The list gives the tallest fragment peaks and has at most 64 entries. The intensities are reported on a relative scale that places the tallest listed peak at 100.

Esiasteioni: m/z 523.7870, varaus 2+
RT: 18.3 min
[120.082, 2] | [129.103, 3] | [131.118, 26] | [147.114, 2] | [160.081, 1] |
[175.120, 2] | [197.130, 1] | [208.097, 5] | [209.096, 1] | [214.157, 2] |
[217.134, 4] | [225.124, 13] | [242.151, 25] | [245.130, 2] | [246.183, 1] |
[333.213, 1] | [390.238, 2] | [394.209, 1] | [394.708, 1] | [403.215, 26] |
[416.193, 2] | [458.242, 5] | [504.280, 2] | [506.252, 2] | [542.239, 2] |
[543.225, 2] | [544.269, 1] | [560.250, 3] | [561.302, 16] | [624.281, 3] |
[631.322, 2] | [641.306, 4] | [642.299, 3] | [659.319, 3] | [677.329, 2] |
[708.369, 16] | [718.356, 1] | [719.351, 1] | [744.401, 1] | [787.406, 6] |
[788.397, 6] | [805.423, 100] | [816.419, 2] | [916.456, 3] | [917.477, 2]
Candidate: IQPFGNGSVK
Confidence: 99%
Precursor error: +3.6 ppm; Backbone bonds with an ion: 8 of 9; Observed mass: 1045.559 Da; Order not shown by the fragments: I1-Q2
Annotation:
[120.082, 2] <imm. F> | [129.103, 3] <y1-H2O> | [131.118, 26] <unknown> | [147.114, 2] <y1> | [160.081, 1] <unknown> |
[175.120, 2] <unknown> | [197.130, 1] <unknown> | [208.097, 5] <unknown> | [209.096, 1] <unknown> | [214.157, 2] <a2> |
[217.134, 4] <internal PF-CO> | [225.124, 13] <b2-NH3> | [242.151, 25] <b2> | [245.130, 2] <internal PF> | [246.183, 1] <y2> |
[333.213, 1] <y3> | [390.238, 2] <y4> | [394.209, 1] <y8-H2O²⁺> | [394.708, 1] <y8-H2O²⁺ isotope> | [403.215, 26] <y8²⁺> |
[416.193, 2] <internal PFGN> | [458.242, 5] <y9-H2O²⁺> | [504.280, 2] <y5> | [506.252, 2] <unknown> | [542.239, 2] <unknown> |
[543.225, 2] <unknown> | [544.269, 1] <y6-NH3> | [560.250, 3] <internal PFGNGS> | [561.302, 16] <y6> | [624.281, 3] <unknown> |
[631.322, 2] <unknown> | [641.306, 4] <unknown> | [642.299, 3] <unknown> | [659.319, 3] <unknown> | [677.329, 2] <unknown> |
[708.369, 16] <y7> | [718.356, 1] <unknown> | [719.351, 1] <unknown> | [744.401, 1] <unknown> | [787.406, 6] <y8-H2O> |
[788.397, 6] <y8-NH3> | [805.423, 100] <y8> | [816.419, 2] <unknown> | [916.456, 3] <y9-NH3> | [917.477, 2] <unknown>

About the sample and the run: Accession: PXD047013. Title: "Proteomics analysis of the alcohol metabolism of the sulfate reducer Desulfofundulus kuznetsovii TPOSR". Biological source: Desulfofundulus sp. TPOSR. Recorded for this sample: strain: TPOSR (DSM 110707); genome: GCF_011393055.1; material: cells; treatment: lactate (20 mM) as electron donor; time: mid-exponential phase. The protease used was trypsin. Mass spectrometer Orbitrap Exploris 480, fragmentation HCD.